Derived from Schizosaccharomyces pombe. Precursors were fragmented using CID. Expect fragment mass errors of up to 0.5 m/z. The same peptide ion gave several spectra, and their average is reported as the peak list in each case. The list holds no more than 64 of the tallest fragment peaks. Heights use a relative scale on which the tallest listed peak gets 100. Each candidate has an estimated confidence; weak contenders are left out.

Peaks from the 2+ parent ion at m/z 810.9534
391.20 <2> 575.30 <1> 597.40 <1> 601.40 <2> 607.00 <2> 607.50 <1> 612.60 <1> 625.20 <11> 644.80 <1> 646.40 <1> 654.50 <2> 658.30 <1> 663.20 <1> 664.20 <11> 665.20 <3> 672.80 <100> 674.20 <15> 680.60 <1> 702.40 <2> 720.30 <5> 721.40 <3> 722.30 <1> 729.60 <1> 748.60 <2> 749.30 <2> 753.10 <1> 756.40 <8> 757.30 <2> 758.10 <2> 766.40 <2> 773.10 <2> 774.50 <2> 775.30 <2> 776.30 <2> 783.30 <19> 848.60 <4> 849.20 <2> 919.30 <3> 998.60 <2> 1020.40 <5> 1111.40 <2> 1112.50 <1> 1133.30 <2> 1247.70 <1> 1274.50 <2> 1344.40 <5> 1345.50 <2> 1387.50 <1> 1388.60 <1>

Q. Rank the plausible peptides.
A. YIPNLTAKPFEISK
Probability: 0.99
Other contenders: -

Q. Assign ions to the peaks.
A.
y6+	720.30
y7+ +K	848.60
y8+ +A	919.30
y9+ +T	1020.40
y12+ +PNL	1344.40
y12++	672.80
b9+	998.60
b7-NH3+	756.40
a6+	674.20
y12-H2O++ or y12-NH3++	664.20
y6+ M+1	721.40
b7-NH3+ M+1	757.30
y12+ M+1	1345.50

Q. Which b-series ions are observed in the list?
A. b9.